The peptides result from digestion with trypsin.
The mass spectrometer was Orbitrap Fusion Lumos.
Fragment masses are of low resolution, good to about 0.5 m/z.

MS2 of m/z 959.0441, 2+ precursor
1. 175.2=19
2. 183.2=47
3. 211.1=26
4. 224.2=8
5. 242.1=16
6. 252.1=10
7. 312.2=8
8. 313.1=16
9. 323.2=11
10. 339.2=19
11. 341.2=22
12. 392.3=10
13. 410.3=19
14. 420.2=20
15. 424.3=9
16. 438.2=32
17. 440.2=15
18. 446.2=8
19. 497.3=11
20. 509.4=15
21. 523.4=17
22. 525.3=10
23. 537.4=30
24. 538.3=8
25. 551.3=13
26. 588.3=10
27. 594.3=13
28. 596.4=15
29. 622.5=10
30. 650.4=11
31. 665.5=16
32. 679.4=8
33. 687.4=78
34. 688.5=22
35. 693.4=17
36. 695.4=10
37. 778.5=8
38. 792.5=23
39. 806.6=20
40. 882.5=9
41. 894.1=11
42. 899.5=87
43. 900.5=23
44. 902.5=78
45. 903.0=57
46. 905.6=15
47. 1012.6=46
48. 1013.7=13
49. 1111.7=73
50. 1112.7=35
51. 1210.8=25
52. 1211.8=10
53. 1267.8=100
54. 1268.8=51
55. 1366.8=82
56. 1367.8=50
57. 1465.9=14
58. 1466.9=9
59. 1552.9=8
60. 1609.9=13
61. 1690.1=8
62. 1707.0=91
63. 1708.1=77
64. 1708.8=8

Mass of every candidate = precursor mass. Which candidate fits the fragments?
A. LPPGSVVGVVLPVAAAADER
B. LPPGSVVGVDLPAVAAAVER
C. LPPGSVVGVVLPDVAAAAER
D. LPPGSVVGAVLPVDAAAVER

C
How many b and y ions match? 17 for A, 14 for B, 20 for C and 13 for D.

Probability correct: 99%
Fragment matches: 175.2 (y(1)); 183.2 (a(2)); 211.1 (b(2)); 424.3 (a(5)); 446.2 (y(4)); 523.4 (a(6)); 551.3 (b(6)); 588.3 (y(6)); 622.5 (a(7)); 650.4 (b(7)); 679.4 (a(8)); 687.4 (y(7)); 688.5 (y(7) isotope); 778.5 (a(9)); 806.6 (b(9)); 882.5 (y(9)-NH3); 899.5 (y(9)); 900.5 (y(9) isotope); 902.5 (y(19)++); 905.6 (b(10)); 1012.6 (y(10)); 1013.7 (y(10) isotope); 1111.7 (y(11)); 1112.7 (y(11) isotope); 1210.8 (y(12)); 1211.8 (y(12) isotope); 1267.8 (y(13)); 1268.8 (y(13) isotope); 1366.8 (y(14)); 1367.8 (y(14) isotope); 1465.9 (y(15)); 1466.9 (y(15) isotope); 1552.9 (y(16)); 1609.9 (y(17)); 1690.1 (y(18)-NH3); 1707.0 (y(18)); 1708.1 (y(18) isotope)